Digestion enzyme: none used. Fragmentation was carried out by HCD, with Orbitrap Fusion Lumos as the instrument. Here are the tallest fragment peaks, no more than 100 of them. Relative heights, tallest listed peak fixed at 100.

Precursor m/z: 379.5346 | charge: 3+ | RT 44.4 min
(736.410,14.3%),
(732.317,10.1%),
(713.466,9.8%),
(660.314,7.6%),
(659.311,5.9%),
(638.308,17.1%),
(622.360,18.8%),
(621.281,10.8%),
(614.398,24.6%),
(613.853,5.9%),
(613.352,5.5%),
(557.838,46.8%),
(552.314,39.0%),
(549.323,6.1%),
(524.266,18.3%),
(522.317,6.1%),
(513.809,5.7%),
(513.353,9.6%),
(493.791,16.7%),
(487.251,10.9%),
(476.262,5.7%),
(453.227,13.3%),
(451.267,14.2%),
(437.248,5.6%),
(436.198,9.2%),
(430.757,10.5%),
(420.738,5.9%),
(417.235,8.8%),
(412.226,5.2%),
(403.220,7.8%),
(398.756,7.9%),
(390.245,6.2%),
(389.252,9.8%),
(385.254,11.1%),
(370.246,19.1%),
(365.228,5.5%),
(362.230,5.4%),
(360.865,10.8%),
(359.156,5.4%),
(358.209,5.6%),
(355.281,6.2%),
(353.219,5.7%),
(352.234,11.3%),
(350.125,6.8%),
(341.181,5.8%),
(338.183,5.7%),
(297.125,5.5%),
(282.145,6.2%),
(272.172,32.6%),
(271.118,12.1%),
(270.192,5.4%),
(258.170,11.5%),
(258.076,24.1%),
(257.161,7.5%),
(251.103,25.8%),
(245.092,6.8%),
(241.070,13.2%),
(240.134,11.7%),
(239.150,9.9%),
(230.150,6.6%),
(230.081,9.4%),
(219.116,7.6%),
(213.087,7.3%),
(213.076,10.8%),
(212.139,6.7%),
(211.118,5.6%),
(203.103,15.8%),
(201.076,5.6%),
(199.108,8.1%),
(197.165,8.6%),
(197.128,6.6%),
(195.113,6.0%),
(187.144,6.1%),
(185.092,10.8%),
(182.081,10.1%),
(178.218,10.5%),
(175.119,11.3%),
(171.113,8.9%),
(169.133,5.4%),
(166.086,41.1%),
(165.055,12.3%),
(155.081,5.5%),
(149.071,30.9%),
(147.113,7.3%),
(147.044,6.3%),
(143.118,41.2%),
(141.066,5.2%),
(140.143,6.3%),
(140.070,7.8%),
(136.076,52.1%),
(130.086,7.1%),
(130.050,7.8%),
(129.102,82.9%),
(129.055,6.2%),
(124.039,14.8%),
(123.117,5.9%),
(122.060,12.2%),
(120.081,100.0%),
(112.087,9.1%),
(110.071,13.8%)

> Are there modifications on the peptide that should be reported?
No, none.

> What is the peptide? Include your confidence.
KQIENARMF, very strong

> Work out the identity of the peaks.
112.087 is imm R-NH3 | 120.081 is b2-H2O^2 | 166.086 is y1 | 239.150 is b2-H2O | 240.134 is b2-NH3 | 257.161 is b2 | 297.125 is y2 | 352.234 is b3-H2O | 353.219 is b3-NH3 | 370.246 is b3 | 412.226 is b7-NH3^2 | 420.738 is b7^2 | 436.198 is y3-NH3 | 453.227 is y3 | 524.266 is y4 | 621.281 is y5-NH3 | 638.308 is y5
Looks chimeric with: DYM(+15.99)VTKIPR (3+), giving 175.119 is y1 | 272.172 is y2 | 385.254 is y3 | 513.353 is y4 | 614.398 is y5 | 713.466 is y6